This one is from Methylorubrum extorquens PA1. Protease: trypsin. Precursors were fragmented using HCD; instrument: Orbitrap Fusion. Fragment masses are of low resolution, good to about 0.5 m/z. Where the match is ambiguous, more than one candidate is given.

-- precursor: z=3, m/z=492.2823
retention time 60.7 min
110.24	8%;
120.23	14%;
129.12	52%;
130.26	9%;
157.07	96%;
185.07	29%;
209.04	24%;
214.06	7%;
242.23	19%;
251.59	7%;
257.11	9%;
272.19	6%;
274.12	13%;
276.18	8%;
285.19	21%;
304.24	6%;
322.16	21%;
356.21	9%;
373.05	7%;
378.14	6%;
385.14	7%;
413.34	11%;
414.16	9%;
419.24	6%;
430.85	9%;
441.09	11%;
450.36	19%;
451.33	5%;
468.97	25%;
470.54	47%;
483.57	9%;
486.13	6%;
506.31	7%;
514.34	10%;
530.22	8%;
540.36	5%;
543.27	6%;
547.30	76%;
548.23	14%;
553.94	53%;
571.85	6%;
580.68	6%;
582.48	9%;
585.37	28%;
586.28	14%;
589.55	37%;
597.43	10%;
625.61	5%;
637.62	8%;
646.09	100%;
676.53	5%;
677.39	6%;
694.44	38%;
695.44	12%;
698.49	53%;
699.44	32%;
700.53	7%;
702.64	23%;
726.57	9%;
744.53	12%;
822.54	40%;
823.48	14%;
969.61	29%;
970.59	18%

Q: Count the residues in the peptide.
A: Peptide length = 12 residues.

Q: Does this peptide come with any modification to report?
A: Negative.

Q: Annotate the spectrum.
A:
450.36  y3 +FRQ
547.30  y4 +P
694.44  y5 +F
822.54  y6 +K
969.61  y7 +F
553.94  y8^2 +H
589.55  y9^2 +A
646.09  y10^2 +L
702.64  y11^2 +L
468.97  y11^3
506.31  b5
129.12  y1-H2O
285.19  y2-H2O
677.39  y5-NH3
157.07  a2
110.24  immonium H
120.23  immonium F
451.33  y3 M+1
548.23  y4 M+1
695.44  y5 M+1
823.48  y6 M+1
970.59  y7 M+1

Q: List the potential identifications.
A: ALLAHFKFPFRQ (confident, 99%)

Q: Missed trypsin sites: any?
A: 2, namely after K7 and R11.

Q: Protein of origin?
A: Large ribosomal subunit protein uL5 (rplE, A0A1S1P4W9), residues 177 to 188.

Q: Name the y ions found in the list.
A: y3, y4, y5, y6, y7, y8, y9, y10 and y11.

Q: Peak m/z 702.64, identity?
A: m/z 702.64: y11^2, the last 11 residues (LLAHFKFPFRQ), charge 2+.